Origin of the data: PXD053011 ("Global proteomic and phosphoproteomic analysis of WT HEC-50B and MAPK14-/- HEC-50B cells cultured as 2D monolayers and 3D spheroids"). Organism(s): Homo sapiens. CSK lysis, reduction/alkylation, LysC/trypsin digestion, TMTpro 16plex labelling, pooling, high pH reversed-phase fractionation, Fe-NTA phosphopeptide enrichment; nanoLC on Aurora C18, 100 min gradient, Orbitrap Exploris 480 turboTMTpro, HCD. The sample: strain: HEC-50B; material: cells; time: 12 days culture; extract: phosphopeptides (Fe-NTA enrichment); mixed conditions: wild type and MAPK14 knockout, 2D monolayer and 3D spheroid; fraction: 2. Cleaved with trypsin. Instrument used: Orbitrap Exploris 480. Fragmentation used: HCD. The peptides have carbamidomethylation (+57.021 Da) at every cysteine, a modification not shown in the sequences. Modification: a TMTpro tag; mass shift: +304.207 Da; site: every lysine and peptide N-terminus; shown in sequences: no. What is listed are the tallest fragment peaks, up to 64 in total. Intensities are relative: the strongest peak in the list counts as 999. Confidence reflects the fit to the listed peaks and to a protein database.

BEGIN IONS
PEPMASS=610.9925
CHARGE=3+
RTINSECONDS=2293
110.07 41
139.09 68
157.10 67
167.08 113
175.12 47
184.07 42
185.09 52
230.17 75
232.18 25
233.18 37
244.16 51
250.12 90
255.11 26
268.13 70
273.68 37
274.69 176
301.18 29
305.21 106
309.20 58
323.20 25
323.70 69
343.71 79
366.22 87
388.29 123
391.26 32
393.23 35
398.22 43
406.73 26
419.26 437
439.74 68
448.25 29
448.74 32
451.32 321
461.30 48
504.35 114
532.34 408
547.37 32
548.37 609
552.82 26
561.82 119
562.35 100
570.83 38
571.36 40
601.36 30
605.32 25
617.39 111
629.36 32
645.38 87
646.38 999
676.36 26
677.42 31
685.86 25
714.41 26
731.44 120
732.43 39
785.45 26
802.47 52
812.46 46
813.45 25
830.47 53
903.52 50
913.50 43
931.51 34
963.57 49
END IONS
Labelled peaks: 451.32 is y1 +K, 548.37 is y2 +P, 274.69 is y2 2+, 419.26 is b1 +N, 532.34 is b2 +I, 646.38 is b3 +N, 830.47 is b5 +PS, 931.51 is b6 +T, 617.39 is y3-H3PO4, 309.20 is y3-H3PO4 2+, 731.44 is y4-H3PO4, 366.22 is y4-H3PO4 2+, 802.47 is y5-H3PO4, 903.52 is y6-H3PO4, 629.36 is b3-NH3, 812.46 is b5-H2O, 913.50 is b6-H2O, 391.26 is a1, 504.35 is a2, 605.32 is precursor-NH3 3+, 157.10 is internal PS-CO, 167.08 is internal PS-H2O, 185.09 is internal PS, 305.21 is cleaved tag
Rank 1: NINPSTANS[Phospho]PK
Confidence: 99%
Alternatives: none
Molecular formula: C63[13C]14H130N17[15N]4O27P
Calculated monoisotopic mass: 1829.9534 Da
Matched intensity: 68%
Cleavages seen: 7 of 10
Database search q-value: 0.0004
From protein: Transcriptional coactivator YAP1 (YAP1, P46937)
Measured neutral mass: 1829.956 Da
Residues whose order the peaks leave open: P4-S5, A7-S9